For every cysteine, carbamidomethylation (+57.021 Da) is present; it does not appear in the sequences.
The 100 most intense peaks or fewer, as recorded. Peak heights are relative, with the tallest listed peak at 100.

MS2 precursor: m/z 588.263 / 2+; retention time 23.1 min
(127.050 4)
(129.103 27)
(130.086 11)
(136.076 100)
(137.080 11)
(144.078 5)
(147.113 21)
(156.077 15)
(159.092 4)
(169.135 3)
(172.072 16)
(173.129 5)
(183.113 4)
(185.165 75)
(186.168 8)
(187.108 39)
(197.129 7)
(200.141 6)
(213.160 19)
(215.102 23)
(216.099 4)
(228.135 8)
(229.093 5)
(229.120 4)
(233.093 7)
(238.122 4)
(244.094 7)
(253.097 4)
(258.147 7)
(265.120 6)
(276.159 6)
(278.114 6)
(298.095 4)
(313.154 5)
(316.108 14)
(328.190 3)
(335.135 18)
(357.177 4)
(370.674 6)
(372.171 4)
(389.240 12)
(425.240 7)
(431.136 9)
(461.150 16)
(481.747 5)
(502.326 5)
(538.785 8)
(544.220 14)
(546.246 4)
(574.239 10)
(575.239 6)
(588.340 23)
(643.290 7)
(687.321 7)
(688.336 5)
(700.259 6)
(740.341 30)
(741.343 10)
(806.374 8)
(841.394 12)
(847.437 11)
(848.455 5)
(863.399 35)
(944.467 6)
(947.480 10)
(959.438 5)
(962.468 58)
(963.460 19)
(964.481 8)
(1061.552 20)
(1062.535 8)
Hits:
  NGYTPVLDCH - 0.99
PTMs: only the fixed ones; Formula: C50H74N14O17S; Monoisotopic mass: 1174.5077 Da; Bonds covered: 8 of 9; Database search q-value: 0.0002; Measured neutral mass: 1174.511 Da; Stretches of unproven order: N1-G2
Ion assignments: 136.076 immonium Y, 740.341 y6, 335.135 b3, 172.072 b2, 156.077 y1, 316.108 y2, 544.220 y4, 841.394 y7, 137.080 immonium Y+i, 741.343 y6+i, 431.136 y3, 425.240 internal-PVLD, 643.290 y5, 370.674 y6^2, 144.078 a2, 298.095 y2-H2O, 328.190 internal-VLD

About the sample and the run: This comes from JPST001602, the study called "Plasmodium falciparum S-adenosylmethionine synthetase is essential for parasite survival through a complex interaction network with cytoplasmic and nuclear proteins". Biotin labelling (50 µM); streptavidin bead enrichment; SP3 tryptic digestion; nanoLC on HSS-T3 C18 with a 40-min gradient; Orbitrap Exploris 480 positive-mode DDA Top10; label-free quantification in MaxQuant; three technical replicates. Sample details: organism: Plasmodium falciparum; strain: NF54; extract: streptavidin pull-down of biotinylated proteins; method: nanoLC-MS/MS Orbitrap Exploris 480 DDA positive mode. Enzymatic digestion was performed using trypsin. MS2 fragmentation method: HCD.